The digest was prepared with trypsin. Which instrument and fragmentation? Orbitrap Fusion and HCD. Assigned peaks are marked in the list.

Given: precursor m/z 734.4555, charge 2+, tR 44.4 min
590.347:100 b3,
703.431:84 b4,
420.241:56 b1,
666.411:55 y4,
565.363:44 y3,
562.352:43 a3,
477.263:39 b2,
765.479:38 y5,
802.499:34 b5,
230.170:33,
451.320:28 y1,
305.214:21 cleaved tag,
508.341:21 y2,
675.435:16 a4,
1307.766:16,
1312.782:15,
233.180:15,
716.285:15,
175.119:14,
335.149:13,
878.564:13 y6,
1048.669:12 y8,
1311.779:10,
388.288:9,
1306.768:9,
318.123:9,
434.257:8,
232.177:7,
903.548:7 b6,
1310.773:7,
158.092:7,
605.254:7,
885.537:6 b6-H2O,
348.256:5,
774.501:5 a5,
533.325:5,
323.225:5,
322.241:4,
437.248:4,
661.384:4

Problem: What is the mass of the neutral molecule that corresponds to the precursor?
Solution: 1466.896 Da = 2 × (m/z − 1.00728).

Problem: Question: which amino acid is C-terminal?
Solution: K = lysine.

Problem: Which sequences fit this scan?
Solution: [TMTpro]-DGLIVTGGK[TMTpro] (confident)